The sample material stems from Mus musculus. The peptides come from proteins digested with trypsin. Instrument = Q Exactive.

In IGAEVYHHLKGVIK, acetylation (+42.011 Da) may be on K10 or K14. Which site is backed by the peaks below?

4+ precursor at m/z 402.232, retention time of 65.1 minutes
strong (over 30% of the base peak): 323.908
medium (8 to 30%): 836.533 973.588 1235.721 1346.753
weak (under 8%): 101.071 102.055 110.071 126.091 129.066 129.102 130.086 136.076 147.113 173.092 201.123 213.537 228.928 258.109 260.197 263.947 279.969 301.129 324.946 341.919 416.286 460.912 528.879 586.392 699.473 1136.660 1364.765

K10 carries the modification: IGAEVYHHLK[Acetyl]GVIK. The evidence from y1 at 147.113, y2 at 260.197 and y4 at 416.286 fits K10 and not K14.

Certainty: confident
Assignments: y1 at 147.113, y2 at 260.197, y4 at 416.286, y5 at 586.392, y6 at 699.473, y7 at 836.533, y8 at 973.588, y9 at 1136.660, y10 at 1235.721, y11 at 1364.765, y1-H2O at 129.102, y1-NH3 at 130.086, y11-H2O at 1346.753, int GAE at 258.109, Imm-E at 102.055, Imm-H at 110.071, Imm-K(ac)-NH3 at 126.091, Imm-Y at 136.076